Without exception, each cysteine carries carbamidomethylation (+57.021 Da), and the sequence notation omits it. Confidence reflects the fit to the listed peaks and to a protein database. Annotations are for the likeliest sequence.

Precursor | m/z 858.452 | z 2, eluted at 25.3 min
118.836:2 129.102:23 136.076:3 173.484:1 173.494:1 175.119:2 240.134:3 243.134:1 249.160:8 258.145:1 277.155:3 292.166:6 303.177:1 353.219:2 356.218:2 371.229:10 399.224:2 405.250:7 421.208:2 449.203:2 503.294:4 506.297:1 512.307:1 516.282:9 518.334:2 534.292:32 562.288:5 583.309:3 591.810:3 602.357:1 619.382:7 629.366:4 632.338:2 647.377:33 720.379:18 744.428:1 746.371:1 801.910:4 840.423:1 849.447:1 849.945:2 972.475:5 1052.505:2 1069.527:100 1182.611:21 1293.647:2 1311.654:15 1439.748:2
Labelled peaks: {"y(1)": 175.119, "y(2)": 303.177, "y(4)": 503.294, "y(5)": 632.338, "y(8)": 972.475, "y(9)": 1069.527, "y(10)": 1182.611, "y(10)^2": 591.810, "y(11)": 1311.654, "y(12)": 1439.748, "y(12)^2": 720.379, "y(13)^2": 801.910, "b(2)": 277.155, "b(3)": 405.250, "b(4)": 534.292, "b(5)": 647.377, "b(6)": 744.428, "y(7)-17": 840.423, "y(9)-17": 1052.505, "y(11)-18": 1293.647, "b(4)-18": 516.282, "b(5)-18": 629.366, "a(2)": 249.160, "a(4)": 506.297, "a(5)": 619.382, "parent-18^2": 849.447, "parent-17^2": 849.945, "internal KE-18": 240.134, "internal EL": 243.134, "internal KE": 258.145, "internal YK": 292.166, "internal KEL-18": 353.219, "internal KEL": 371.229, "internal YKE": 421.208, "immonium Y": 136.076}
Candidates, best first:
1) LYKELPDPQESIQR, probability 99%
Explained intensity: 87% | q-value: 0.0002 | From protein: Serotransferrin (TF, Q29443) | Species: Bos taurus | Measured neutral mass: 1714.889 Da | Order not fixed by the main ion series: D7-Q9, S11-I12

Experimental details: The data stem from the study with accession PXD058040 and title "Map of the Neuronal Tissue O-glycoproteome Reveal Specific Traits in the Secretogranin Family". Species sampled: Homo sapiens. The sample: strain: SH-SY5Y; material: conditioned culture medium (secretome); genotype: wild type; medium: serum-free RPMI. The protease used was trypsin. Peptides were fragmented with HCD and the spectra were recorded on Orbitrap Fusion.